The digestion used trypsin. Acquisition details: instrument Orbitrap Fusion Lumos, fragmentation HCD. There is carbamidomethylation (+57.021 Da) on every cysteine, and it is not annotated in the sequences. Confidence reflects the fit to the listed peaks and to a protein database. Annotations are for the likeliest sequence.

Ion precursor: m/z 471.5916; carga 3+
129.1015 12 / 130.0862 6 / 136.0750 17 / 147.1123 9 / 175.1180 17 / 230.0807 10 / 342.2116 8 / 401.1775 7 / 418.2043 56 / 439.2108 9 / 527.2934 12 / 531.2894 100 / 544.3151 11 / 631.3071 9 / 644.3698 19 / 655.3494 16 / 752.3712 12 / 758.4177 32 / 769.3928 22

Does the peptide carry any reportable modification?
Yes. Modification entry: a diglycine remnant of ubiquitin on K2.

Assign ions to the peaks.
y4	531.2894
y3	418.2043
y6	758.4177
b6	769.3928
y5	644.3698
y1	175.1180
b5	655.3494
b4	527.2934
b6-NH3	752.3712
b2	342.2116
y3-NH3	401.1775

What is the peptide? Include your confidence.
VK[GG]NAQNLLNER - 99%

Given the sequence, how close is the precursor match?
The calculated m/z comes out at 471.5917, for an error of -0.1 ppm.

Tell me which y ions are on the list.
y1, y3, y4, y5 and y6.

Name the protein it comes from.
Nebulin (Neb, A0A571BF58), residues 4374 to 4384.

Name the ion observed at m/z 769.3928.
Ion b6 is the peak at m/z 769.3928: the first 6 residues (VKNAQN), charge 1+.